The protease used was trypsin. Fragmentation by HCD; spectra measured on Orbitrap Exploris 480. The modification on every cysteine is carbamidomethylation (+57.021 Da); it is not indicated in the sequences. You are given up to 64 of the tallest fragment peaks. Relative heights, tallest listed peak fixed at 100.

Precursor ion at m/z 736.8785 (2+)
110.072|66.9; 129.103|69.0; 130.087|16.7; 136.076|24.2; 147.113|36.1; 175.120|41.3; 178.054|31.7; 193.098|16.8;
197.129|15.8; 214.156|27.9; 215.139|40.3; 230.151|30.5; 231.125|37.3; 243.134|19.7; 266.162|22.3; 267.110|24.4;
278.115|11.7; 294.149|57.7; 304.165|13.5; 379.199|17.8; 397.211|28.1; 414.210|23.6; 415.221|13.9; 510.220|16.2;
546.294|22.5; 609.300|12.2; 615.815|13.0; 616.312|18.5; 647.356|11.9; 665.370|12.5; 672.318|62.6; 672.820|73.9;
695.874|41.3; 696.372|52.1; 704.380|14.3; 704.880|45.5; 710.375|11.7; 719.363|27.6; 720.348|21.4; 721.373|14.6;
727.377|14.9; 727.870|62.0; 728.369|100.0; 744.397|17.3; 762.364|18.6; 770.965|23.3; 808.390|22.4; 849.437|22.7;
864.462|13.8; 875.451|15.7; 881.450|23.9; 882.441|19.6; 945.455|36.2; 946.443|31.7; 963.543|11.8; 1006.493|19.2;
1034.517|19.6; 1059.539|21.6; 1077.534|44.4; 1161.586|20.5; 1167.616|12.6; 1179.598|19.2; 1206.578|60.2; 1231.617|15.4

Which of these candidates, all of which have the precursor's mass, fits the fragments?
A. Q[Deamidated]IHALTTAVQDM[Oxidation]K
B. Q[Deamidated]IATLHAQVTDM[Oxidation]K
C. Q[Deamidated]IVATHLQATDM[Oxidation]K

(B)
Matched fragment ions of the b and y series: 7 for A, 13 for B and 7 for C.

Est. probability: 0.98
Peaks accounted for: y1 at 147.113 | y2 at 294.149 | y4 at 510.220 | y5 at 609.300 | y7 at 808.390 | y8 at 945.455 | y11 2+ at 615.815 | b2 at 243.134 | b4 at 415.221 | b6 at 665.370 | b8 at 864.462 | b9 at 963.543 | b11 at 1179.598 | y1-H2O at 129.103 | y1-NH3 at 130.087 | y2-CH4SO at 230.151 | y7-CH4SO at 744.397 | y8-CH4SO at 881.450 | b4-H2O at 397.211 | b6-H2O at 647.356 | b7-NH3 at 719.363 | b11-H2O at 1161.586 | a2 at 215.139 | precursor-CH4SO 2+ at 704.880 | precursor-H2O 2+ at 727.870 | precursor-NH3 2+ at 728.369 | imm. H at 110.072 | y11 2+ isotope at 616.312